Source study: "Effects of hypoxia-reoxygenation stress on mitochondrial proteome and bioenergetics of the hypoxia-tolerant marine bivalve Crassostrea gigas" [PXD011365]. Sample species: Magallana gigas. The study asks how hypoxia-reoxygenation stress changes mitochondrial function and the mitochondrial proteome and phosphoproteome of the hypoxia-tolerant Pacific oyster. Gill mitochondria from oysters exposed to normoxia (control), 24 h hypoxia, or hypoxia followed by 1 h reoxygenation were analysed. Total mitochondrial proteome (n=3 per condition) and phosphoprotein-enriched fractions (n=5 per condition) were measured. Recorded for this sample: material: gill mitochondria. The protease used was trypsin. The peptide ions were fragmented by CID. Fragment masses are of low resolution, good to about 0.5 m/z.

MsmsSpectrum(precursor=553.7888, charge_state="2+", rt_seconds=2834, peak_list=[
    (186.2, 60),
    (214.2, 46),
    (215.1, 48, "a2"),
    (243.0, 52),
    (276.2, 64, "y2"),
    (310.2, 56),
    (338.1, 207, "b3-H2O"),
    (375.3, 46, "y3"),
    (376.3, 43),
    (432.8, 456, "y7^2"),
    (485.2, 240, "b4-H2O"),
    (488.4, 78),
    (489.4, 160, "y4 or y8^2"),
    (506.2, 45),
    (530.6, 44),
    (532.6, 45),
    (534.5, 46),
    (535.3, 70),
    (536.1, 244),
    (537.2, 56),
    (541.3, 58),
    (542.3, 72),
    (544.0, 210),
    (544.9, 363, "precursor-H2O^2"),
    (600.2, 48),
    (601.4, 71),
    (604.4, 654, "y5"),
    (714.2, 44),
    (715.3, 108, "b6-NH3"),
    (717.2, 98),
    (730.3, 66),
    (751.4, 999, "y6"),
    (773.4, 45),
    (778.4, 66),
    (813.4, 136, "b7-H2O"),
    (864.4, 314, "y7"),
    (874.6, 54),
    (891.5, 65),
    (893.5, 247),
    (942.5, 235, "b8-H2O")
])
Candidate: EIIFDNVEK (0.99)
Modified residues: none
Intensity explained: 67%
Backbone bonds with an ion: 5 of 8
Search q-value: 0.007
Protein's organism: Magallana gigas
Neutral mass: 1105.563 Da